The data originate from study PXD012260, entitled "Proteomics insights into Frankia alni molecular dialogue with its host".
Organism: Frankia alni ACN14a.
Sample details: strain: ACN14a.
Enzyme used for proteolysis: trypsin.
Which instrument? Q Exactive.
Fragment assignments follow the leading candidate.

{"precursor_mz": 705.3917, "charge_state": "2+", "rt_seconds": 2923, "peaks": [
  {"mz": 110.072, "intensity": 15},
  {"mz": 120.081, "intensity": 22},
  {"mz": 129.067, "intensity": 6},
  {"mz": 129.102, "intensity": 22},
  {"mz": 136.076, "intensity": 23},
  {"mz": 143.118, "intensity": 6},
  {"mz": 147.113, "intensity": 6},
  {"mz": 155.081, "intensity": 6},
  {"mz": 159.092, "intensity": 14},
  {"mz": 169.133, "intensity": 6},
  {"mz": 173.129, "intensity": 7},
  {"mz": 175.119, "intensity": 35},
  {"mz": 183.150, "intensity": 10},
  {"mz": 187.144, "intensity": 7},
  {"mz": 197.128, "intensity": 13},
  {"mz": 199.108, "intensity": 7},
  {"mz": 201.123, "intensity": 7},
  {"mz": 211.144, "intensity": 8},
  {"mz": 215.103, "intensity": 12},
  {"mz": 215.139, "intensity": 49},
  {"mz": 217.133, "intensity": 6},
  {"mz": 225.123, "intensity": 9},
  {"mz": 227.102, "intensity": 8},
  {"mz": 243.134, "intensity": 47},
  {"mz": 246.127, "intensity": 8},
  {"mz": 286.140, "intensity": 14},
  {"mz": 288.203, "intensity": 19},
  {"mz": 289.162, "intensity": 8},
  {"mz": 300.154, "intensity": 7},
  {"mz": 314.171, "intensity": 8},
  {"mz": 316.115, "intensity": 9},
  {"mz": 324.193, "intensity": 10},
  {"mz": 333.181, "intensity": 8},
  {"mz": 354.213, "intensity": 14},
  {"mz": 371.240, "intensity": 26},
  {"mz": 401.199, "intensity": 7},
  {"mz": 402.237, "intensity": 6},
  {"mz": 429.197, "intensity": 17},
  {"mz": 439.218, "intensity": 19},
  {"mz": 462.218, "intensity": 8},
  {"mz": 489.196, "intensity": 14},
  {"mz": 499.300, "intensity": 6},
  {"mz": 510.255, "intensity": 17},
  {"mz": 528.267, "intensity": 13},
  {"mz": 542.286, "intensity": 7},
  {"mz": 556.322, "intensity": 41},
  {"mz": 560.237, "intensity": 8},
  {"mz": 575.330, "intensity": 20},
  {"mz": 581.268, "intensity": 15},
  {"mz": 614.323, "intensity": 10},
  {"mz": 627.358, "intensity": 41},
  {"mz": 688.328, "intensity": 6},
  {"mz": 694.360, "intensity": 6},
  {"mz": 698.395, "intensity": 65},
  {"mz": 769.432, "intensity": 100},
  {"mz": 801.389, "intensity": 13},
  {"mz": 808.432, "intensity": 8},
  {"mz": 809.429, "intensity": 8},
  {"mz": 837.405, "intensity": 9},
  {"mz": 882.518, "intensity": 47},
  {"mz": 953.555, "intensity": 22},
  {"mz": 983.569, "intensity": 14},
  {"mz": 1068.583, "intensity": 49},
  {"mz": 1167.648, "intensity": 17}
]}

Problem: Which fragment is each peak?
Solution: 129.067 int AG, 169.133 int PV-CO, 175.119 y1, 197.128 int PV, 215.103 int VD, 215.139 a2, 225.123 b2-H2O, 243.134 b2, 286.140 int VDA, 300.154 int DAL, 324.193 b3-H2O, 354.213 y3-NH3, 371.240 y3, 439.218 b4-H2O, 499.300 y4, 510.255 b5-H2O, 528.267 b5, 556.322 y5, 627.358 y6, 698.395 y7, 769.432 y8, 882.518 y9, 953.555 y10, 1068.583 y11, 1167.648 y12

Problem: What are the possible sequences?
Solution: ELVDALAAAGQPVR
Estimated confidence: 0.99
Not ruled out: none in contention

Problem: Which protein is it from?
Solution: NmrA-like domain-containing protein (FRAAL5520, Q0REF7), residues 14 to 27.